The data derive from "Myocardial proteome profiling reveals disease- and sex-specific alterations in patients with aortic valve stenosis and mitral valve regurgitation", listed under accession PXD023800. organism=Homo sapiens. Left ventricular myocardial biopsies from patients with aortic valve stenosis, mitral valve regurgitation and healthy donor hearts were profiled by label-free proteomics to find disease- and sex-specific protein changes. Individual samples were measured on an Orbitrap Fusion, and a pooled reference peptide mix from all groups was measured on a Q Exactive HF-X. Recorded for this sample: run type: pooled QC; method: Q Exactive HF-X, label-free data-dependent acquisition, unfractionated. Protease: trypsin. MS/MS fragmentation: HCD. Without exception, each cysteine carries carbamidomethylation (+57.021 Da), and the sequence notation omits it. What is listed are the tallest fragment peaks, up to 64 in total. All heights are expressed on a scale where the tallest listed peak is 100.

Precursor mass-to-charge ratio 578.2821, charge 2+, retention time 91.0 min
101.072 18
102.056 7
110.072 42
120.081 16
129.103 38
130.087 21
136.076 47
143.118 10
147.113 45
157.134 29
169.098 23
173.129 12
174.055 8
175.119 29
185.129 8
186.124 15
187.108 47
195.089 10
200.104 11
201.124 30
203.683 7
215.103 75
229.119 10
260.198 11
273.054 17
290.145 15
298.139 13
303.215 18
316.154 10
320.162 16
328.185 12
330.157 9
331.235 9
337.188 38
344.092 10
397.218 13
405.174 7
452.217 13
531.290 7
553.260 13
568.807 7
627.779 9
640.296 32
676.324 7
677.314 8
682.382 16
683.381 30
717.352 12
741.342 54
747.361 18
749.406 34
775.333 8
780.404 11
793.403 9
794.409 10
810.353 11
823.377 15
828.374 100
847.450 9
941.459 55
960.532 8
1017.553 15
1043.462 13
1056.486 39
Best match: VDLSTSTDW(+3.99)K 90%
Elemental formula: C49H78N12O20 | Calculated mass: 1154.5455 Da | Share of listed intensity explained: 51% | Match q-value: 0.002 | Taxon: Homo sapiens | Neutral mass: 1154.550 Da | Residues whose order the peaks leave open: none
Peak identities:
  129.103 y1-H2O
  130.087 y1-NH3
  147.113 y1
  173.129 internal LS-CO
  187.108 a2
  201.124 internal LS
  215.103 b2
  229.119 internal DL
  298.139 internal DLS-H2O
  316.154 internal DLS
  320.162 y2-NH3
  328.185 b3
  337.188 y2
  452.217 y3
  553.260 y4
  640.296 y5
  741.342 y6
  828.374 y7
  941.459 y8
  1056.486 y9